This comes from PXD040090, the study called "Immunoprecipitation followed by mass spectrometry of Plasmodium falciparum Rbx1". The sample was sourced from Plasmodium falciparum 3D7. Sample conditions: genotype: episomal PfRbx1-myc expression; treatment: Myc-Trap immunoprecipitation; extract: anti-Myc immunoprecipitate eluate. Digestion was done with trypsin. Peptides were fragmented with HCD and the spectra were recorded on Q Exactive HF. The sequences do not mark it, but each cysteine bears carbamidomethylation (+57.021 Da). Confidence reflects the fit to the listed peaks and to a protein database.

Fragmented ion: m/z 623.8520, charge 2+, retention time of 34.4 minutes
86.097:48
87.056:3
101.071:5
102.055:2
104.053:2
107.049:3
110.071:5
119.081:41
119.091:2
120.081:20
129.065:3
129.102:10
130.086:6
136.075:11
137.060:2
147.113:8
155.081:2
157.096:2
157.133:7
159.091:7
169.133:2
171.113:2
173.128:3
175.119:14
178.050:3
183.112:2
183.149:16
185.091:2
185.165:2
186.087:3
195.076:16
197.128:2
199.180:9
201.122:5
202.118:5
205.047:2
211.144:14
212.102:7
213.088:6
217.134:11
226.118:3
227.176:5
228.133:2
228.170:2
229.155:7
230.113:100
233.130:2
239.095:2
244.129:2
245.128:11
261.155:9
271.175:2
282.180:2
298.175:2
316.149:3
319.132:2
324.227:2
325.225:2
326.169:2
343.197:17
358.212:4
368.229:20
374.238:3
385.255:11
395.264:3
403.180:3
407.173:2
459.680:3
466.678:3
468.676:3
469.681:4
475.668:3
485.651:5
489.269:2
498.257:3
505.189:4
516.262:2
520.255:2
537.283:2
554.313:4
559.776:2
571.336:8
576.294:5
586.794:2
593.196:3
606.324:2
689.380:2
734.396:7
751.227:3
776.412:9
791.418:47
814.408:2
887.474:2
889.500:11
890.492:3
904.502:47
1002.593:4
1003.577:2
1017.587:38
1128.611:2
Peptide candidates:
* TQIIGYWPLR 99%
Chemical formula: C60H91N15O14
Monoisotopic mass: 1245.6870 Da
Share of listed intensity explained: 59%
Bonds covered: 7 of 9
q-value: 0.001
Order taken from the database: T1-Q2, P8-L9
Ions assigned:
86.097 Imm-L/I
101.071 Imm-Q
136.075 Imm-Y
159.091 Imm-W
171.113 internal IG
175.119 y1
183.149 internal PL-CO
199.180 internal II-CO
202.118 a2
211.144 internal PL
212.102 b2-H2O
213.088 b2-NH3
227.176 internal II
230.113 b2
271.175 y2-NH3
326.169 b3-NH3
343.197 b3
368.229 y3-NH3
385.255 y3
407.173 internal GYW
520.255 internal IGYW
554.313 y4-NH3
571.336 y4
734.396 y5
791.418 y6
887.474 y7-NH3
904.502 y7
1017.587 y8
1128.611 y9-NH3